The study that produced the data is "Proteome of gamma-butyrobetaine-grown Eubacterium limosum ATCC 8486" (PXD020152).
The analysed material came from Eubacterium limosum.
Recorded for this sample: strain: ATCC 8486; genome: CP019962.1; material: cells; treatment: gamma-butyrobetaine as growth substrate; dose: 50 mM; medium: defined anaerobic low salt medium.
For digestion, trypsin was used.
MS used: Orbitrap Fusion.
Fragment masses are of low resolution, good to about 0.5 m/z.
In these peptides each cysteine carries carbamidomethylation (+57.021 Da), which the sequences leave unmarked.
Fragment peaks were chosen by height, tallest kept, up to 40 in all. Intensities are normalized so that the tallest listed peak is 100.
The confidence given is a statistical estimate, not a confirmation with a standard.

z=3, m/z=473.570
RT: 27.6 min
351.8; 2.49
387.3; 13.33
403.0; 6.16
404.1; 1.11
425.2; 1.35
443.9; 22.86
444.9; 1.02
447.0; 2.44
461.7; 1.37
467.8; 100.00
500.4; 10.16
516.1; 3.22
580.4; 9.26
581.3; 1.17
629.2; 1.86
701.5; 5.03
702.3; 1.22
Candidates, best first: {"QMCLLAHEAFAK": 0.90}
Mods: only the fixed ones
Calculated mass: 1417.6846 Da
Matched intensity: 92%
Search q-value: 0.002
Residues the ladder does not order: Q1-M2, L5-A6, H7-K12
Labelled peaks: y6++ at 351.8, y8++ at 443.9, y9++ at 500.4, y10++ at 580.4, b3-NH3+ at 403.0, b4-NH3+ at 516.1, y7++ or y10+++ at 387.3, parent-H2O+++ at 467.8, b3-NH3+ M+1 at 404.1